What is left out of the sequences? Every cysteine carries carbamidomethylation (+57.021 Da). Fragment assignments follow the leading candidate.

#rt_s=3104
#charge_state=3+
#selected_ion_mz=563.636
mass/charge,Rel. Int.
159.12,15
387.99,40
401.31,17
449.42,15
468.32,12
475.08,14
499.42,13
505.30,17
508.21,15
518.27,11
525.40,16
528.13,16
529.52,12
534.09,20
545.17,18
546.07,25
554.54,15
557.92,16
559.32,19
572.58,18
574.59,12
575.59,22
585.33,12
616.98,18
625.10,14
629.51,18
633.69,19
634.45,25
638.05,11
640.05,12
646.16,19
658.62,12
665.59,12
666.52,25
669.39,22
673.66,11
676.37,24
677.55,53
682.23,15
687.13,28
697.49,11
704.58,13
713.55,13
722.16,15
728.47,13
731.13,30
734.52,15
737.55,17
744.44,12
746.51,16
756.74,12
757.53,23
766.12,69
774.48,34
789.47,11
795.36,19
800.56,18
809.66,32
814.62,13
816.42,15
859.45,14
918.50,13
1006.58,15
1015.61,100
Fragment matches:
401.31 y3
677.55 y5
774.48 y6
387.99 y6^2
918.50 y8
1015.61 y9
508.21 y9^2
572.58 y10^2
687.13 y12^2
737.55 y13^2
766.12 y14^2
809.66 y15^2
159.12 b2
528.13 b6-H2O
557.92 p-H2O^3
Proposed sequence: ASGTNDKPGSPLYILR - near certain, 99%
Calculated mass: 1687.8893 Da
Bonds covered: 10 of 15
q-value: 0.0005
From protein: Multifunctional fusion protein (ALDH4A1, A0A6J0SVU2)
Position in protein: 517-532
Organism: Pogona vitticeps

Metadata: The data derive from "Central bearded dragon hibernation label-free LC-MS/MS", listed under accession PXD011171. The sample comes from Pogona vitticeps. Cleavage enzyme: trypsin. Instrument used: Orbitrap Fusion Lumos. Fragment tolerance: 0.5 m/z.